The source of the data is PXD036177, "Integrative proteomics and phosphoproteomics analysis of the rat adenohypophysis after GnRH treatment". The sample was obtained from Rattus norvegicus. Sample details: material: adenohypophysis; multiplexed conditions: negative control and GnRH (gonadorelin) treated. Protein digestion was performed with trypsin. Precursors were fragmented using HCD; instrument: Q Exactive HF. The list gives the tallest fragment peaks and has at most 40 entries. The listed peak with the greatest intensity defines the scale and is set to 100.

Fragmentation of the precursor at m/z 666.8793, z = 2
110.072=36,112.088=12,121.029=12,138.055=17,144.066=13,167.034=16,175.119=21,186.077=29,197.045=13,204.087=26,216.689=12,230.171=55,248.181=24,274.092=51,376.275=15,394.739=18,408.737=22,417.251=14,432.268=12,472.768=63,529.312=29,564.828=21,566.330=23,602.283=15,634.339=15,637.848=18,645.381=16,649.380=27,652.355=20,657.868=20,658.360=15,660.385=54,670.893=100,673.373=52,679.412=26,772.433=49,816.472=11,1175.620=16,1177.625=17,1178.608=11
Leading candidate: (tmt)-GSLGEPPPPPR (0.60)
Neutral mass: 1331.744 Da
Fragment ions: 175.119 -> y1, 660.385 -> y6, 673.373 -> b5, 645.381 -> a5, 657.868 -> precursor-18^2, 658.360 -> precursor-17^2, 112.088 -> immonium R-17, 230.171 -> intact tag